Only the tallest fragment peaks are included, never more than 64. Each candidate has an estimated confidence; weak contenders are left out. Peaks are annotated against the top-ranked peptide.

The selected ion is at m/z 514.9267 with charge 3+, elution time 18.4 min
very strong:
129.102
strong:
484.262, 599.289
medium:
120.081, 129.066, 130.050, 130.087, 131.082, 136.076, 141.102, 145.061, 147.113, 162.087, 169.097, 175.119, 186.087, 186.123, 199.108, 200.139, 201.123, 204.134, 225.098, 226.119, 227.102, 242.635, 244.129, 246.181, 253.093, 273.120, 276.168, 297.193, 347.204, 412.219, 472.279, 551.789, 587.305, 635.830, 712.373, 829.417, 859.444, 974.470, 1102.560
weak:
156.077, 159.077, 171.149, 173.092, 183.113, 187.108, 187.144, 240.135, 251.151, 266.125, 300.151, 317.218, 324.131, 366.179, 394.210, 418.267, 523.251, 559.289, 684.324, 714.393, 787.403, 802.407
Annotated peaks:
* 120.081 = Imm-F
* 141.102 = int PA-CO
* 145.061 = b2
* 169.097 = int PA
* 173.092 = int AT
* 175.119 = y1
* 186.087 = int GQ
* 200.139 = int AK
* 225.098 = int DH-CO
* 226.119 = int QP
* 242.635 = y4^2+
* 244.129 = int KD
* 253.093 = int DH
* 273.120 = b3
* 276.168 = y2
* 297.193 = int PAK
* 300.151 = y5^2+
* 324.131 = int DHA
* 347.204 = y3
* 366.179 = int IDH
* 412.219 = int PAKD
* 484.262 = y4
* 551.789 = y9^2+
* 559.289 = int PAKDF
* 587.305 = y10^2+
* 599.289 = y5
* 635.830 = y11^2+
* 684.324 = b7
* 712.373 = y6
* 859.444 = y7
* 974.470 = y8
* 1102.560 = y9
Best match: SGQPAKDFIDHATR, 99%
Formula: C66H103N21O22
Calculated monoisotopic mass: 1541.7587 Da
Error: -0.2 ppm
Bonds covered: 12 of 13
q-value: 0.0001
Observed mass: 1541.758 Da
Peptide ends: one end was not made by the enzyme

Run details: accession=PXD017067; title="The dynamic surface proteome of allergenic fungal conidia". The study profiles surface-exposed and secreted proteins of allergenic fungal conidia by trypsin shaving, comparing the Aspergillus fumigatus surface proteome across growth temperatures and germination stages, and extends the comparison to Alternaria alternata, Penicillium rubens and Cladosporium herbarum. Sample details: organism: Alternaria alternata; material: resting conidia. Digestion was done with trypsin. Note that the instrument was Q Exactive.